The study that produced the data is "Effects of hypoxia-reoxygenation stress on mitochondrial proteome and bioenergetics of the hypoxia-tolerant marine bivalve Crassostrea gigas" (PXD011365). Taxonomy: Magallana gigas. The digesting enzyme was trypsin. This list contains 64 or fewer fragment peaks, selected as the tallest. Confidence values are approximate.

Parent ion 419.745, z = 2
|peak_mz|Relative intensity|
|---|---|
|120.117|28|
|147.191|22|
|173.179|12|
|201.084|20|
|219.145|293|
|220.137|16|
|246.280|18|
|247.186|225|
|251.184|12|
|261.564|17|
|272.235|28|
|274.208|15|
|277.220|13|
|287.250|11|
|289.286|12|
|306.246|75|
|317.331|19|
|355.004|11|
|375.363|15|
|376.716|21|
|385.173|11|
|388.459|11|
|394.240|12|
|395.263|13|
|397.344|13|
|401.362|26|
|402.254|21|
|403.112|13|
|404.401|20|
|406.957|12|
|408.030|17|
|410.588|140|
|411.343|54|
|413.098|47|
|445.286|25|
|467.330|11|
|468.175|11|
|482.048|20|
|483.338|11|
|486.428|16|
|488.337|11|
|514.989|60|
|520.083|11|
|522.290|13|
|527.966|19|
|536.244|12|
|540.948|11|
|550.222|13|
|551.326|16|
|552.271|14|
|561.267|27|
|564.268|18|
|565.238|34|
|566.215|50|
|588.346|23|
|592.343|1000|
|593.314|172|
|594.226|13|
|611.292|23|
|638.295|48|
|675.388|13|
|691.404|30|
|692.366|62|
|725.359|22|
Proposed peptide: FVFQAVK [99%]
Chemical formula: C42H63N9O9
Matched intensity: 51%
Bond coverage: 6 of 6
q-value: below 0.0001
Protein: Guanine nucleotide-binding protein subunit alpha-12 (CGI_10020412, K1RBW4)
Protein positions: 331-337
Species: Magallana gigas
Observed mass: 837.475 Da
Fragment assignments:
- 219.145: a2
- 445.286: y4
- 522.290: b4
- 592.343: y5
- 593.314: b5
- 691.404: y6
- 692.366: b6